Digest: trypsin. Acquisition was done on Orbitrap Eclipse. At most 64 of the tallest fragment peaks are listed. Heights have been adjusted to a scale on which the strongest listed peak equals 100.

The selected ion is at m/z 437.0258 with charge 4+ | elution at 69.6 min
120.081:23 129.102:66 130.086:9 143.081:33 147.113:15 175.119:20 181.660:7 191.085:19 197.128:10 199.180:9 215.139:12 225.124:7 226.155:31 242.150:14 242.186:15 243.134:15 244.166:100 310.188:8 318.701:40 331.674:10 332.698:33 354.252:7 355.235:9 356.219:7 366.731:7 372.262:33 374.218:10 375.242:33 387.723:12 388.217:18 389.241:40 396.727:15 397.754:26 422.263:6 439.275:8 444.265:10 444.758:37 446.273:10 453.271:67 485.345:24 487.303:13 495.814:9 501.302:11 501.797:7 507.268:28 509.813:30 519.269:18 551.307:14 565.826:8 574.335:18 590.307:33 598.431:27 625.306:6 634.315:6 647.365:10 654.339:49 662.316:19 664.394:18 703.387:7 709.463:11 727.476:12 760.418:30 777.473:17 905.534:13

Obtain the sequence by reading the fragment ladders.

Precursor m/z = 437.0258, charge = 4+, neutral mass = 1744.074 Da.

y series, read from the C-terminus, starting from water plus a proton (19.018):
y1 147.113: +128.095 = K
y2 244.166: +97.053 = P
y3 372.262: +128.096 = K
y4 485.345: +113.083 = L/I
y5 598.431: +113.086 = L/I
y6 727.476: +129.045 = E
Step from the last y ion to MH+: 1017.61 = residues left unassigned

b ions in order from the N-terminus, measured from a proton (1.007):
b? 422.263: +421.256 = residues left unassigned
b? 551.307: +129.044 = E
b? 664.394: +113.087 = L/I
b? 777.473: +113.079 = L/I
b? 905.534: +128.061 = Q

Given the precursor mass, the b ion at 905.534 and the y ion at 727.476 break bonds that are 113.08 apart: L/I

The steps fix [gap 421.256]ELLQLELLKPK, where a mass stands for residues that they leave open. Each L may be isoleucine.

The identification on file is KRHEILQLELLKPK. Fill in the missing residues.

KRH accounts for the 421.256 gap (calc. 421.255).
Calculated mass 1744.072 Da; observed 1744.074 Da.

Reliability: 99%
Interpreted peaks: 244.166 -> y2+; 453.271 -> b7++; 129.102 -> y1-H2O+; 389.241 -> b6++; 444.758 -> b7-NH3++; 332.698 -> b5++; 372.262 -> y3+; 226.155 -> y2-H2O+; 509.813 -> b8++; 598.431 -> y5+; 485.345 -> y4+; 574.335 -> b9++; 664.394 -> b5+; 777.473 -> b6+; 242.186 -> int. LK; 147.113 -> y1+; 243.134 -> int. EI; 551.307 -> b4+; 242.150 -> int. LQ; 905.534 -> b7+; 727.476 -> y6+; 215.139 -> int. EI-CO; 709.463 -> y6-H2O+; 647.365 -> b5-NH3+; 444.265 -> b7-H2O++; 130.086 -> y1-NH3+; 355.235 -> y3-NH3+; 565.826 -> b9-NH3++; 356.219 -> int. EIL; 225.124 -> int. EI-H2O; 354.252 -> y3-H2O+; 422.263 -> b3+